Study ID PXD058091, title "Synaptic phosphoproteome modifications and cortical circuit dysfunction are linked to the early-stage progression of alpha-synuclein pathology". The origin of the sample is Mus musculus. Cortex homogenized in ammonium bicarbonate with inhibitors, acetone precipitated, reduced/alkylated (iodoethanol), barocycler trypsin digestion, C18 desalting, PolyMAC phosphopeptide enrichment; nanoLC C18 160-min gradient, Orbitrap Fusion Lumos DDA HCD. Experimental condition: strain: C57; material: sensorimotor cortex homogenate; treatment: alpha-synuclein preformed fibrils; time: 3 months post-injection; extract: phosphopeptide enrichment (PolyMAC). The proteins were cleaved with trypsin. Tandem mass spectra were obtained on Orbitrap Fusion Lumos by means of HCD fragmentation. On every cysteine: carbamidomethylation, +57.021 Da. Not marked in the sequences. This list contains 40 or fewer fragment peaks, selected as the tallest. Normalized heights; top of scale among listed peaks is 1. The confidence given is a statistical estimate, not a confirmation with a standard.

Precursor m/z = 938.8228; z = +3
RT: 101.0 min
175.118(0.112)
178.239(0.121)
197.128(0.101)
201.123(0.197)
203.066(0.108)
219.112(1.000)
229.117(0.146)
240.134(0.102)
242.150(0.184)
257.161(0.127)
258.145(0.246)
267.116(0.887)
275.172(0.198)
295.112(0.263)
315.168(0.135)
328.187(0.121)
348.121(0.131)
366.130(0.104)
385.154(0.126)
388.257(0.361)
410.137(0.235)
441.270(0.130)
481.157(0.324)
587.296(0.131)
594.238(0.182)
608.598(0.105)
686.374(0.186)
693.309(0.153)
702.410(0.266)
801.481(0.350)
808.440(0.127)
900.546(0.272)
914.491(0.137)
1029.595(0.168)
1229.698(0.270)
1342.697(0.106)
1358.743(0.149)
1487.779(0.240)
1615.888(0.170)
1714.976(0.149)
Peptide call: YMDSYDIVLVKEESLEVVNSILQK
Probability: 99%
Runners-up: none in contention
Elemental formula: C126H204N28O42S | Theoretical neutral mass: 2813.4409 Da | Matched intensity: 70% | Cleavages seen: 13 of 23 | Protein match: Cytosolic 5'-nucleotidase 3A (Nt5c3a, Q9D020) | Observed mass: 2813.447 Da | Order not fixed by the main ion series: Y1-M2, S4-L9, S14-L15, N19-I21, Q23-K24
Identified fragments: 267.116 -> a2; 388.257 -> y3; 801.481 -> y7; 481.157 -> DSYD internal; 900.546 -> y8; 1229.698 -> y11; 702.410 -> y6; 295.112 -> b2; 258.145 -> y2-17; 1487.779 -> y13; 410.137 -> b3; 275.172 -> y2; 201.123 -> SL internal; 242.150 -> LQ internal; 1615.888 -> y14; 1029.595 -> y9; 1358.743 -> y12; 1714.976 -> y15; 229.117 -> DI internal; 315.168 -> NSI internal; 348.121 -> DSY-18 internal; 441.270 -> DIVL internal; 808.440 -> y14^2; 257.161 -> y2-18; 328.187 -> DIV internal; 203.066 -> DS internal; 366.130 -> DSY internal